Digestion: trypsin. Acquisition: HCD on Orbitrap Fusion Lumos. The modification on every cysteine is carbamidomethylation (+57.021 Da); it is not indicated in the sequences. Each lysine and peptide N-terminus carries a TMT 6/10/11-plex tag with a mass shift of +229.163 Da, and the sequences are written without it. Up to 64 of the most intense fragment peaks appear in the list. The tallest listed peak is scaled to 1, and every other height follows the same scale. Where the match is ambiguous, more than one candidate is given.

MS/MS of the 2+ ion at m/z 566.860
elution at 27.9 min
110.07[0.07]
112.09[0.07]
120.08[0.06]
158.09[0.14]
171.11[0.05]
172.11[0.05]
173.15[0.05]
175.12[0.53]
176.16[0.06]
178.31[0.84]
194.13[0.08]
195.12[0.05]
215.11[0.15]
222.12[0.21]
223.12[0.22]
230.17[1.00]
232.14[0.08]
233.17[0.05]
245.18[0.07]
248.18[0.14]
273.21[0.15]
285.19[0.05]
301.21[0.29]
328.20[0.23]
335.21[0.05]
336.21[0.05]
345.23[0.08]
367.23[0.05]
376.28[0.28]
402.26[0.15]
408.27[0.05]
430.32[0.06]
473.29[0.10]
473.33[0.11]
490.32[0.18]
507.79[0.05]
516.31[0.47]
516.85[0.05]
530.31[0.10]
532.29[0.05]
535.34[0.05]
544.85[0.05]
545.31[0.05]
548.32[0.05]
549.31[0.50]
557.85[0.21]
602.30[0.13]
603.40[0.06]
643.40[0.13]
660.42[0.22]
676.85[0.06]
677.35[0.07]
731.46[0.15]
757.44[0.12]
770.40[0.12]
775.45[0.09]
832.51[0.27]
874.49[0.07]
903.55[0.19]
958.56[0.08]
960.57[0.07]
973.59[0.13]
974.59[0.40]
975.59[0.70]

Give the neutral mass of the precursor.
1131.705 Da, the result of (m/z minus 1.00728) times 2.

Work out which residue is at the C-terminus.
Lysine (K).

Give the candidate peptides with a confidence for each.
ATAGLNK 0.99

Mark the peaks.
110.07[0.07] unknown
112.09[0.07] unknown
120.08[0.06] unknown
158.09[0.14] unknown
171.11[0.05] unknown
172.11[0.05] unknown
173.15[0.05] unknown
175.12[0.53] unknown
176.16[0.06] unknown
178.31[0.84] unknown
194.13[0.08] unknown
195.12[0.05] unknown
215.11[0.15] unknown
222.12[0.21] unknown
223.12[0.22] unknown
230.17[1.00] intact tag
232.14[0.08] unknown
233.17[0.05] unknown
245.18[0.07] unknown
248.18[0.14] unknown
273.21[0.15] a1
285.19[0.05] unknown
301.21[0.29] b1
328.20[0.23] unknown
335.21[0.05] unknown
336.21[0.05] unknown
345.23[0.08] unknown
367.23[0.05] unknown
376.28[0.28] y1
402.26[0.15] b2
408.27[0.05] unknown
430.32[0.06] unknown
473.29[0.10] b3
473.33[0.11] unknown
490.32[0.18] y2
507.79[0.05] unknown
516.31[0.47] unknown
516.85[0.05] unknown
530.31[0.10] b4
532.29[0.05] unknown
535.34[0.05] unknown
544.85[0.05] unknown
545.31[0.05] unknown
548.32[0.05] unknown
549.31[0.50] unknown
557.85[0.21] p-H2O^2+
602.30[0.13] unknown
603.40[0.06] y3
643.40[0.13] b5
660.42[0.22] y4
676.85[0.06] unknown
677.35[0.07] unknown
731.46[0.15] y5
757.44[0.12] b6
770.40[0.12] unknown
775.45[0.09] unknown
832.51[0.27] y6
874.49[0.07] unknown
903.55[0.19] unknown
958.56[0.08] unknown
960.57[0.07] unknown
973.59[0.13] unknown
974.59[0.40] unknown
975.59[0.70] unknown